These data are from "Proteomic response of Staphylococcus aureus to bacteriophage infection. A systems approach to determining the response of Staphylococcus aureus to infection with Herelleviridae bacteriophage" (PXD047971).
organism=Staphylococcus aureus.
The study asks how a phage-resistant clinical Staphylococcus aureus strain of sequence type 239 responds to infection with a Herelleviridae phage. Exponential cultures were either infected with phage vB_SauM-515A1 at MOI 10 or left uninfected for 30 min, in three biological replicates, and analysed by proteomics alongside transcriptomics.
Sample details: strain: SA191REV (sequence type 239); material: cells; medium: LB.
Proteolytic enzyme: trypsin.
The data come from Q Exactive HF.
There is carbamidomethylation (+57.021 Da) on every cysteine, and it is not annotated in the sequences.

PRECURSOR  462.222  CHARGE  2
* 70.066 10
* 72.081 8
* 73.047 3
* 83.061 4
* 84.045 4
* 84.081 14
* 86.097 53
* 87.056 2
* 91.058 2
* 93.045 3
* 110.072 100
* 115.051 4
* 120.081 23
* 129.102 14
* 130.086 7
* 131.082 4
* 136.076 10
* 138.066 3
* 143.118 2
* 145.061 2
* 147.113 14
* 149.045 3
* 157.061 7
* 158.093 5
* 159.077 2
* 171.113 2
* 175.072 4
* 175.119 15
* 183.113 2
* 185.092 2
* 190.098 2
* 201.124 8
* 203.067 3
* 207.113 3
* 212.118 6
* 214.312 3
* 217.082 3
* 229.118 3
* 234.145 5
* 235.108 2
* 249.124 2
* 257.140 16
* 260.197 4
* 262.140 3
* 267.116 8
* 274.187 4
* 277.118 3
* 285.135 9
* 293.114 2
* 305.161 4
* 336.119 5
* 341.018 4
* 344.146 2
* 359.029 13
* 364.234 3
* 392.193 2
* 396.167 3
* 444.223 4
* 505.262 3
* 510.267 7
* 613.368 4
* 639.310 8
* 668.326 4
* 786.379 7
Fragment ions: 175.119 [y1 +R], 510.267 [y4 +TSF], 639.310 [y5 +E], 786.379 [y6 +F], 285.135 [b2 +HF], 158.093 [y1-NH3], 305.161 [y2-NH3], 392.193 [y3-NH3], 396.167 [b3-H2O], 257.140 [a2], 207.113 [int(SF-CO)], 235.108 [int(SF)], 249.124 [int(FE-CO)], 277.118 [int(FE)], 84.045 [imm E-H2O], 110.072 [imm H], 120.081 [imm F]
Plausible peptides:
1. HFETSFR	firm, 99%
Mods: none | Elemental formula: C42H58N12O12 | Share of listed intensity explained: 44% | Bonds covered: 4 of 6 | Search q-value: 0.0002 | Organism: Staphylococcus aureus | Neutral mass: 922.429 Da | Order not shown by the fragments: T4-F6